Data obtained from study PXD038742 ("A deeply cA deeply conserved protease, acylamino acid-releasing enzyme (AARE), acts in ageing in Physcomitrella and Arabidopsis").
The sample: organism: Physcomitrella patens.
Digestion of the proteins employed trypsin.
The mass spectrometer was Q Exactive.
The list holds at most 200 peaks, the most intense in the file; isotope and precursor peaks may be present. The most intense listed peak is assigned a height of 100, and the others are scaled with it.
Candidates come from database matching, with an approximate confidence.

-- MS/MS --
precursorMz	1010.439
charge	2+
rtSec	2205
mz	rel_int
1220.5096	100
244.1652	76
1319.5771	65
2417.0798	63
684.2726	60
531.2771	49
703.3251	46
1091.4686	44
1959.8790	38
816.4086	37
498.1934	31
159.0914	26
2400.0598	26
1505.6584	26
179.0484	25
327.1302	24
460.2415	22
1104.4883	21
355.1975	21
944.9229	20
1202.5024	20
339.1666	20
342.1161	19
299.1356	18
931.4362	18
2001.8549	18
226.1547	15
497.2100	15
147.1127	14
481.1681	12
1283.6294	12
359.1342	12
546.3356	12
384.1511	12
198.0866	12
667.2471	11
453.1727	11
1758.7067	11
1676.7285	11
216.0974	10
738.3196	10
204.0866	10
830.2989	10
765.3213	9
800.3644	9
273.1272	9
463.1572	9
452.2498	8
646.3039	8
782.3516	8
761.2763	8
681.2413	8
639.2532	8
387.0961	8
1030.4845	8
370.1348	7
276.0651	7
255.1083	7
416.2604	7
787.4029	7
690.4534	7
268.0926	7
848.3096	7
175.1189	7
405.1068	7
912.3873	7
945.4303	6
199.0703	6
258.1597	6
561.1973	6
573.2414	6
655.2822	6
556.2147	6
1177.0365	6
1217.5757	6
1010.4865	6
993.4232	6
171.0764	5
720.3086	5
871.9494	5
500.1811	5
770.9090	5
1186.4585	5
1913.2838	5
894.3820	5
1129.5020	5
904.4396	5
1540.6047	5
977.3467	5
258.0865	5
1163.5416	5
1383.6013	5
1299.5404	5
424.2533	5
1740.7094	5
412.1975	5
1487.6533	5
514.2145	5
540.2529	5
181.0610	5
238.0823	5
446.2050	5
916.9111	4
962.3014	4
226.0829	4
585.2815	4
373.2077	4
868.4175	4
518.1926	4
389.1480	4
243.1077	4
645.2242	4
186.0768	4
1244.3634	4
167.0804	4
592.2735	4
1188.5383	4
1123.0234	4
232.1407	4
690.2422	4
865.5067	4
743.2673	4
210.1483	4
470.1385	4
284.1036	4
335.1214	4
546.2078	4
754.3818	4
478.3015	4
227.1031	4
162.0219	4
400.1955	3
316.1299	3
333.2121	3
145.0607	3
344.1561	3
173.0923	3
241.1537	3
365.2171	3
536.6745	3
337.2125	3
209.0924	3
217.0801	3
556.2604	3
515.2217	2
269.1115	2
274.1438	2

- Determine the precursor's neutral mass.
  The calculation (m/z − 1.00728) × 2 returns 2018.863 Da.

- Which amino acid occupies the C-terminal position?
  K, that is, lysine.

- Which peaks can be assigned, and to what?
  147.1127: y1 +K, 244.1652: y2 +P, 373.2077: y3 +E, 460.2415: y4 +S, 531.2771: y5 +A, 646.3039: y6 +D, 703.3251: y7 +G, 816.4086: y8 +I, 931.4362: y9 +D, 1091.4686: y10 +C(cam), 1220.5096: y11 +E, 1319.5771: y12 +V, 1505.6584: y13 +W, 1676.7285: y15 +GN, 216.0974: b2 +QS, 344.1561: b4 +GA, 800.3644: b8, 226.1547: y2-H2O, 355.1975: y3-H2O, 1202.5024: y11-H2O, 1487.6533: y13-H2O, 894.3820: y17-NH3++, 198.0866: b2-H2O, 199.0703: b2-NH3, 255.1083: b3-H2O, 327.1302: b4-NH3, 384.1511: b5-NH3, 497.2100: b6-H2O, 498.1934: b6-NH3, 684.2726: b7-NH3, 782.3516: b8-H2O, 912.3873: b9-NH3, 1186.4585: b11-H2O, 1299.5404: b12-H2O, 1758.7067: b17-H2O, 145.0607: int. SG, 209.0924: int. EP-H2O, 217.0801: int. SE, 227.1031: int. EP, 243.1077: int. AGN, 276.0651: int. C(cam)D, 387.0961: int. EC(cam)D-H2O, 389.1480: int. VEC(cam), 400.1955: int. NWV, 405.1068: int. EC(cam)D, 518.1926: int. EC(cam)DI, 159.0914: imm. W

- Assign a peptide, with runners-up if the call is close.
  QSGAGNWVEC(cam)DIGDASEPK
Match probability: 99%

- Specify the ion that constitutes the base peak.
  m/z 1220.5096 is due to y11, that is, the last 11 residues (ECDIGDASEPK), charge 1+.

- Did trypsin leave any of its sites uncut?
  No, none.

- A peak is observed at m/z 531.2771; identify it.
  That's y5 at m/z 531.2771, in other words the last 5 residues (ASEPK), charge 1+.